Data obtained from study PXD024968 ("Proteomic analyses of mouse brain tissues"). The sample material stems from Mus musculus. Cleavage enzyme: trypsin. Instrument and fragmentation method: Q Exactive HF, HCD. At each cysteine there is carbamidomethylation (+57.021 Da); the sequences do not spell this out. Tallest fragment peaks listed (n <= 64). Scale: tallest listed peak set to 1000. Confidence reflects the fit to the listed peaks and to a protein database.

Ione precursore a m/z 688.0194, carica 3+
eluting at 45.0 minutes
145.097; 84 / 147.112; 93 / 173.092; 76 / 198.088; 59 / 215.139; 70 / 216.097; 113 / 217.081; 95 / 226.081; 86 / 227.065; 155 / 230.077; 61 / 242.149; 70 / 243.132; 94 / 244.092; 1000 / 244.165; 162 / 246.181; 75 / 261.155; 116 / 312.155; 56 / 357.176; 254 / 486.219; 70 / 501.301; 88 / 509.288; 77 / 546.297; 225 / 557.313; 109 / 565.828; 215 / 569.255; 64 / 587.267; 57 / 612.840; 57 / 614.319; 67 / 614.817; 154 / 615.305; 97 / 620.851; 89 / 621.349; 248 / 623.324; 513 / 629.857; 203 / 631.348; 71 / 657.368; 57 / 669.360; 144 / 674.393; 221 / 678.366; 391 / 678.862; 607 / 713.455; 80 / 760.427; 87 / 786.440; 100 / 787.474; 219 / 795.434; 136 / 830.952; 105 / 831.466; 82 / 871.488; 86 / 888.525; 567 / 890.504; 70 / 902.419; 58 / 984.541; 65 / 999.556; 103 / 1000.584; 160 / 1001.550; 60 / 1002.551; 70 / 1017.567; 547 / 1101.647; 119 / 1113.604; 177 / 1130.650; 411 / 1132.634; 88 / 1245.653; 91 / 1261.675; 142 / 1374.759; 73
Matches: {"ATNDAGSALCTSSIVIKEPK": "firm, 99%"}
Mods: only the fixed ones | Calculated mass: 2061.0412 Da | Matched intensity: 14% | Bond coverage: 11 of 19 | Protein: Titin (Ttn, A2ASS6) | Protein's organism: Mus musculus | Stretches of unproven order: A1-T2, N3-D4, G6-A8, S12-I14, V15-I16, K17-E18
Interpreted peaks:
145.097; 84 = a2+ / 147.112; 93 = y1+ / 173.092; 76 = b2+ / 198.088; 59 = ? / 215.139; 70 = ? / 216.097; 113 = ? / 217.081; 95 = ? / 226.081; 86 = ? / 227.065; 155 = ? / 230.077; 61 = ? / 242.149; 70 = y4-H2O++ / 243.132; 94 = ? / 244.092; 1000 = ? / 244.165; 162 = y2+ / 246.181; 75 = ? / 261.155; 116 = ? / 312.155; 56 = ? / 357.176; 254 = ? / 486.219; 70 = ? / 501.301; 88 = y4+ / 509.288; 77 = ? / 546.297; 225 = ? / 557.313; 109 = ? / 565.828; 215 = ? / 569.255; 64 = ? / 587.267; 57 = ? / 612.840; 57 = ? / 614.319; 67 = ? / 614.817; 154 = ? / 615.305; 97 = ? / 620.851; 89 = ? / 621.349; 248 = ? / 623.324; 513 = ? / 629.857; 203 = ? / 631.348; 71 = y11++ / 657.368; 57 = ? / 669.360; 144 = ? / 674.393; 221 = ? / 678.366; 391 = ? / 678.862; 607 = ? / 713.455; 80 = y6+ / 760.427; 87 = ? / 786.440; 100 = ? / 787.474; 219 = ? / 795.434; 136 = y15++ / 830.952; 105 = y16++ / 831.466; 82 = ? / 871.488; 86 = ? / 888.525; 567 = ? / 890.504; 70 = ? / 902.419; 58 = ? / 984.541; 65 = ? / 999.556; 103 = ? / 1000.584; 160 = y9+ / 1001.550; 60 = ? / 1002.551; 70 = ? / 1017.567; 547 = ? / 1101.647; 119 = y10+ / 1113.604; 177 = ? / 1130.650; 411 = ? / 1132.634; 88 = ? / 1245.653; 91 = ? / 1261.675; 142 = y11+ / 1374.759; 73 = y12+